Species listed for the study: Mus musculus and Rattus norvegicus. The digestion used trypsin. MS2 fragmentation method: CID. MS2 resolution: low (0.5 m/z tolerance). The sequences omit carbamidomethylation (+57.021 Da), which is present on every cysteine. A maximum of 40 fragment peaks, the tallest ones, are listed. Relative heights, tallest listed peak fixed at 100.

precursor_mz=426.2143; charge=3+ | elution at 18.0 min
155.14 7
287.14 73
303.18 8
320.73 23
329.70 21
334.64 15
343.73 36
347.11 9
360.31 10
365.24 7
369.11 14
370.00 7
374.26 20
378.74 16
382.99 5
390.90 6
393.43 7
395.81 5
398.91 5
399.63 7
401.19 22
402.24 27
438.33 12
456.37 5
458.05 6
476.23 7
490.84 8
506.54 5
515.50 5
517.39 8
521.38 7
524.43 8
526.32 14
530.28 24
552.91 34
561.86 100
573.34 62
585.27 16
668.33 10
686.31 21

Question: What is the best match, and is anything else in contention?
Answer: GPAAHSPEQVQR (fairly confident)

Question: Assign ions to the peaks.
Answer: 303.18 (y2), 402.24 (y3), 530.28 (y4), 378.74 (y6++), 490.84 (y8++), 526.32 (y9++), 561.86 (y10++), 155.14 (b2), 521.38 (b6), 374.26 (b8++), 438.33 (b9++), 517.39 (y9-H2O++), 552.91 (y10-H2O++), 365.24 (b8-H2O++)

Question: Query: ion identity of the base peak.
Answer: mz=561.86; ion=y10++; description=the last 10 residues (AAHSPEQVQR), charge 2+

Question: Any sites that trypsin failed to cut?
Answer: Count: 0.

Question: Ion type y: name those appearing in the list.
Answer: y2, y3, y4, y6, y8, y9 and y10.